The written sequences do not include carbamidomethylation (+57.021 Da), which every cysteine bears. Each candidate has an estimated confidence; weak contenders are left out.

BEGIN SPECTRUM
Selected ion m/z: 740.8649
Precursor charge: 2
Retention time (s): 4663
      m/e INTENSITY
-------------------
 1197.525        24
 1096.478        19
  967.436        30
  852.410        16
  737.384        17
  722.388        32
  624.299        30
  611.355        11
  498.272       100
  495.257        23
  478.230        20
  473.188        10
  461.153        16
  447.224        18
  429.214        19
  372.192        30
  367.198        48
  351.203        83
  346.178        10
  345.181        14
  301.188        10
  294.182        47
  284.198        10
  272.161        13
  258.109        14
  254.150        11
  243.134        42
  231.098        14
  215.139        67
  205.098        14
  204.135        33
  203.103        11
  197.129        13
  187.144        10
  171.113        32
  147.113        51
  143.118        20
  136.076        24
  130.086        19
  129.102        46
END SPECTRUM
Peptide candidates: {"LGLTEDDIEQYGK": "near certain"}
Chemical formula: C64H101N15O25 | Intensity explained: 48% | Bond coverage: 11 of 12 | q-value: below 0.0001 | Protein match: Formate--tetrahydrofolate ligase (fhs, Q8RHF4) | Location: 22-34
Explained peaks: y1 at 147.113 | y3 at 367.198 | y1-H2O at 129.102 | y2 at 204.135 | b2 at 171.113 | y8 at 967.436 | y5 at 624.299 | y10 at 1197.525 | imm Y at 136.076 | y4 at 495.257 | y4-NH3 at 478.230 | a2 at 143.118 | y9 at 1096.478 | y1-NH3 at 130.086 | y6 at 737.384 | internal TEDD at 461.153 | y7 at 852.410 | internal GLT at 272.161 | internal GLT-H2O at 254.150 | internal EDDI at 473.188 | b3 at 284.198

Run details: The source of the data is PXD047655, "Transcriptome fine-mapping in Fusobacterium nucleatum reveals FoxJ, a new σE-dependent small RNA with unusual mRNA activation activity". The specimen is from Fusobacterium nucleatum subsp. nucleatum ATCC 23726. The sample: strain: ATCC 23726; material: cells; genome: NZ_CP028109.1. Enzyme: trypsin. The instrument in this experiment was Orbitrap Fusion; ions were fragmented by HCD.